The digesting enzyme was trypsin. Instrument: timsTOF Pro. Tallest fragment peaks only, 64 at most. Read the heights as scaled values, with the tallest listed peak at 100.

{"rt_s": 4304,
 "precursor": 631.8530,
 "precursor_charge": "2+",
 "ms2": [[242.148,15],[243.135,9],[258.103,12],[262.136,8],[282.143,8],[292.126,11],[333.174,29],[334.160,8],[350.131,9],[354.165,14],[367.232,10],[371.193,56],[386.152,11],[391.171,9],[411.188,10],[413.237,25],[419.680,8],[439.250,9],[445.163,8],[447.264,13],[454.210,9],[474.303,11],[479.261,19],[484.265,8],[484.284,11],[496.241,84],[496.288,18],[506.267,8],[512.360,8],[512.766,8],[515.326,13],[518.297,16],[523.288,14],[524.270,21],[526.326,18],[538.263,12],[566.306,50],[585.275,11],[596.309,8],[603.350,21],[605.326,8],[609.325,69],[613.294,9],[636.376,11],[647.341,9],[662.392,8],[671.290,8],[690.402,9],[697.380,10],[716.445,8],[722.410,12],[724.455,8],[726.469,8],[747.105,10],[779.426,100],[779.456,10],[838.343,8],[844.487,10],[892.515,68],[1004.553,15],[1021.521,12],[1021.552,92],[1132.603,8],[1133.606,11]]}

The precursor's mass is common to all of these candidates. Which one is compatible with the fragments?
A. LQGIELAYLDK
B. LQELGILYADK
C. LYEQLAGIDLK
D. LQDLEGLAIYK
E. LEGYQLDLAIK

Answer: B

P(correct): 0.99
Annotation: 779.43 is y7+, 1021.55 is y9+, 496.24 is y4+, 609.33 is y5+, 892.52 is y8+, 371.19 is b3+, 566.31 is y10-H2O++, 333.17 is y3+, 413.24 is int(ELGI), 524.27 is b5-NH3+, 242.15 is b2+, 523.29 is b5-H2O+, 354.17 is b3-NH3+, 447.26 is int(GILY), 722.41 is y6+, 636.38 is b6-H2O+, 484.28 is b4+, 1133.61 is y10-NH3+ isotope, 243.14 is int(EL), 262.14 is y2+, 1132.60 is y10-NH3+